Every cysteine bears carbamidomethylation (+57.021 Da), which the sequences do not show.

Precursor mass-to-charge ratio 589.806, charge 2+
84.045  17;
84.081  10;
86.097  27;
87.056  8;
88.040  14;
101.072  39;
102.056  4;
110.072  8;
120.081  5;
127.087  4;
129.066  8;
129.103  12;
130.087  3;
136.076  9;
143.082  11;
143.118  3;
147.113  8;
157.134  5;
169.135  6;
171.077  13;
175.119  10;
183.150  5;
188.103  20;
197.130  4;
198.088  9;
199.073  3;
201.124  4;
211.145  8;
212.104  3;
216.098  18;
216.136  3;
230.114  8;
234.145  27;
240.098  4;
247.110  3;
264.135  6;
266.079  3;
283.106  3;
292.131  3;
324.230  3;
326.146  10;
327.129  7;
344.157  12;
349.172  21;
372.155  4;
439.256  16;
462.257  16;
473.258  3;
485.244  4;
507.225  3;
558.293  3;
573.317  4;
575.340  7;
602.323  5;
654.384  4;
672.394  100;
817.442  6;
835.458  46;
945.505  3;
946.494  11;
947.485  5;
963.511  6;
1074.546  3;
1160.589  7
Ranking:
#1 NTQYPLIDSK (99%)
PTMs: none
Monoisotopic mass: 1177.5979 Da
Intensity explained: 80%
Backbone bonds with an ion: 8 of 9
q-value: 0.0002
Source protein: Uncharacterized protein (HWQ14_02115, A0A7H8U9J0)
Location: 158-167
Order not shown by the fragments: N1-T2
Fragment annotation: 84.045: immonium Q-17, 84.081: immonium K-17, 86.097: immonium L/I, 87.056: a1, 88.040: immonium D, 101.072: immonium Q, 129.103: y1-18, 130.087: y1-17, 136.076: immonium Y, 147.113: y1, 183.150: internal PL-28, 188.103: a2, 198.088: b2-18, 199.073: b2-17, 211.145: internal PL, 212.104: internal TQ-18, 216.098: b2, 216.136: y2-18, 230.114: internal TQ, 234.145: y2, 264.135: internal QY-28, 292.131: internal QY, 324.230: internal PLI, 326.146: b3-18, 327.129: b3-17, 344.157: b3, 349.172: y3, 439.256: internal PLID, 462.257: y4, 473.258: y8-18^2, 507.225: b4, 575.340: y5, 654.384: y6-18, 672.394: y6, 817.442: y7-18, 835.458: y7, 945.505: y8-18, 946.494: y8-17, 963.511: y8

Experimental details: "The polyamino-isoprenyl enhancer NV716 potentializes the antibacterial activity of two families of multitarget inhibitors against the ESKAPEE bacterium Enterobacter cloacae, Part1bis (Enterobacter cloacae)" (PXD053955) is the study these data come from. Taxon: Enterobacter cloacae. Recorded for this sample: strain: ATCC 23355; material: cell lysate; extract: streptavidin enrichment of click-labelled proteins. The proteins had been digested by trypsin. Spectra from Q Exactive Plus. The software merged each recognised isotope cluster into one peak at charge 1.